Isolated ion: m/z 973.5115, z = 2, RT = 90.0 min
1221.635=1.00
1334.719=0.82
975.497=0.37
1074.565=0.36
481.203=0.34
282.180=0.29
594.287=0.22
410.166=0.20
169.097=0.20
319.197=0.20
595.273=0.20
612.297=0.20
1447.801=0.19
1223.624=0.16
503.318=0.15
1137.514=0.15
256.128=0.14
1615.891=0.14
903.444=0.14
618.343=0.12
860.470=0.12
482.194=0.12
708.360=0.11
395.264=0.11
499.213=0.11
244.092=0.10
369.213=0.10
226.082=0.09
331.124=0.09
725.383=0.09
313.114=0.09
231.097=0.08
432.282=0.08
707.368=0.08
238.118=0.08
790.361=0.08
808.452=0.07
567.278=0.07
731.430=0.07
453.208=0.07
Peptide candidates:
1) ENSPAIIFVDEIDAIATK | 99%
Elemental formula: C87H140N20O30; Monoisotopic mass: 1945.0044 Da; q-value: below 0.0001; Precursor neutral mass: 1945.008 Da
Labelled peaks:
1221.635=1.00 y11
1334.719=0.82 y12
975.497=0.37 y9
1074.565=0.36 y10
481.203=0.34 b5-H2O
282.180=0.29 internal PAI
594.287=0.22 b6-H2O
410.166=0.20 b4-H2O
169.097=0.20 internal PA
319.197=0.20 y3
595.273=0.20 b6-NH3
612.297=0.20 b6
1447.801=0.19 y13
1223.624=0.16 unknown
503.318=0.15 y5
1137.514=0.15 unknown
256.128=0.14 internal SPA
1615.891=0.14 y15
903.444=0.14 unknown
618.343=0.12 y6
860.470=0.12 y8
482.194=0.12 unknown
708.360=0.11 b7-NH3
395.264=0.11 internal PAII
499.213=0.11 b5
244.092=0.10 b2
369.213=0.10 internal SPAI
226.082=0.09 b2-H2O
331.124=0.09 b3
725.383=0.09 b7
313.114=0.09 b3-H2O
231.097=0.08 unknown
432.282=0.08 y4
707.368=0.08 b7-H2O
238.118=0.08 internal SPA-H2O
790.361=0.08 unknown
808.452=0.07 y15++
567.278=0.07 unknown
731.430=0.07 y7
453.208=0.07 unknown

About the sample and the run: The sample derives from Nasonia vitripennis. For digestion, trypsin was used. Mass spectrometer used: Q Exactive HF.